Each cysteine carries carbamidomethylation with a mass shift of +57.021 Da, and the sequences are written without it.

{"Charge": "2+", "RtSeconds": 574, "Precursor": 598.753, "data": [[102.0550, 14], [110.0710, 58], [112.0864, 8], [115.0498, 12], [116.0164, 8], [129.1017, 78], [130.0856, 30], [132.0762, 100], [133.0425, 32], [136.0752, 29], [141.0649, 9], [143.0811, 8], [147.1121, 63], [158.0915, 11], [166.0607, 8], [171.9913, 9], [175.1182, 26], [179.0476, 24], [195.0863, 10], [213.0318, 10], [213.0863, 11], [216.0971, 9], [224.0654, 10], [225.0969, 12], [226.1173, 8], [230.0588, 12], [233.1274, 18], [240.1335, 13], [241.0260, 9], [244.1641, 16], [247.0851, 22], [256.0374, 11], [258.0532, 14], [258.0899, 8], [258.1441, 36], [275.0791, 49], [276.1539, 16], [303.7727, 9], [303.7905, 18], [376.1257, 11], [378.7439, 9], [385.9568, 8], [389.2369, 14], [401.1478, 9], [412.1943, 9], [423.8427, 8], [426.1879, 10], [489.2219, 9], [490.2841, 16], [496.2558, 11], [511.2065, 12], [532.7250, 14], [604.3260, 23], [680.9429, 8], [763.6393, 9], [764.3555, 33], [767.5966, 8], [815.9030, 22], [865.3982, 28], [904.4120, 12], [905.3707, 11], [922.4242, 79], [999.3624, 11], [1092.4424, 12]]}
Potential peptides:
- NCGTCNTLEK, 99%
Modified residues: only the fixed ones; Calculated monoisotopic mass: 1195.4962 Da; Matched intensity: 47%; Backbone bonds with an ion: 8 of 9; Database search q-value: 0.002; From protein: Dihydropyrimidine dehydrogenase [NADP(+)] (LOC116293513, A0A6P8HKB1); Location: 46-55; Observed mass: 1195.491 Da
Fragment matches: {"147.11": "y1", "276.15": "y2", "389.24": "y3", "490.28": "y4", "604.33": "y5", "764.36": "y6", "865.40": "y7", "922.42": "y8", "275.08": "b2", "129.10": "y1-18", "130.09": "y1-17", "258.14": "y2-18", "904.41": "y8-18", "532.73": "y9-18(2+)", "258.05": "b2-17", "247.09": "a2", "376.13": "internal-TCN", "102.06": "imm. E", "133.04": "imm. C(cam)"}

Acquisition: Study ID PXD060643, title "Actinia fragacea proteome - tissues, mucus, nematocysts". Sampled organism(s): Actinia fragacea. Enzymatic digestion was performed using trypsin. Run on Q Exactive HF, fragmented with HCD.